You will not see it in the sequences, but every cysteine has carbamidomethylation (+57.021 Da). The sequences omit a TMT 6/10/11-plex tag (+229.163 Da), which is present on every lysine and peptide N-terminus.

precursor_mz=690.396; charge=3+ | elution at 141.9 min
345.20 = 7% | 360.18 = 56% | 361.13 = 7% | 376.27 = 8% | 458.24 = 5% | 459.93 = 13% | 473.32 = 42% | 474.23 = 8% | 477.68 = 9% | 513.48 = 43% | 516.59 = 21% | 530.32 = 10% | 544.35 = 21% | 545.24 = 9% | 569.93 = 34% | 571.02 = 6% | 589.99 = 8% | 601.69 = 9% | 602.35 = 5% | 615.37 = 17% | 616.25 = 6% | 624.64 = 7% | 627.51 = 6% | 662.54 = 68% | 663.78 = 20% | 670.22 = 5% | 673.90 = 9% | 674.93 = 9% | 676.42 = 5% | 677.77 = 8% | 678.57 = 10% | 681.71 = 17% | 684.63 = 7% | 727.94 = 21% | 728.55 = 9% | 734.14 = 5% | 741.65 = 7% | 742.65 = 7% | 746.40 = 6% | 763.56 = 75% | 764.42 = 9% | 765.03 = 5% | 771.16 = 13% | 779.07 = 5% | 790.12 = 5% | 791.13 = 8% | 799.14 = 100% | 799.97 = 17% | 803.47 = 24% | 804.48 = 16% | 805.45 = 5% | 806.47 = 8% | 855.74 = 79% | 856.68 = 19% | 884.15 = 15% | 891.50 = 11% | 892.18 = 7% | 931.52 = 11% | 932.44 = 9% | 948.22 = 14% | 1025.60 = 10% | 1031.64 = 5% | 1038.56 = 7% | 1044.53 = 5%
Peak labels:
360.18 y3 +GQR
473.32 y4 +I
544.35 y5 +A
615.37 y6 +A
746.40 y7 +M
803.47 y8 +G
931.52 y9 +Q
1044.53 y10 +L
765.03 y15^2+
741.65 b5
1025.60 b8 +VNA
569.93 b9^2+ +L
662.54 b11^2+ +QG
727.94 b12^2+ +M
763.56 b13^2+ +A
799.14 b14^2+ +A
855.74 b15^2+ +I
884.15 b16^2+ +G
948.22 b17^2+ +Q
790.12 b14-H2O^2+
513.48 a3
361.13 y3 iso1
474.23 y4 iso1
545.24 y5 iso1
616.25 y6 iso1
804.48 y8 iso1
Peptide call: VLVAEVNALQGMAAIGQR (99%)
Modified residues: only the fixed ones; Molecular formula: C87[13C]4H158N25[15N]O26S; Theoretical neutral mass: 2068.1666 Da; Backbone bonds with an ion: 12 of 17; Species: Homo sapiens; Precursor neutral mass: 2068.166 Da; Order not shown by the fragments: V1-V3, A4-E5, V6-A8

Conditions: Taxonomy: Homo sapiens. Protease used: trypsin. Setup: Orbitrap Fusion, CID. Low-resolution MS/MS; allow 0.5 m/z on fragment masses.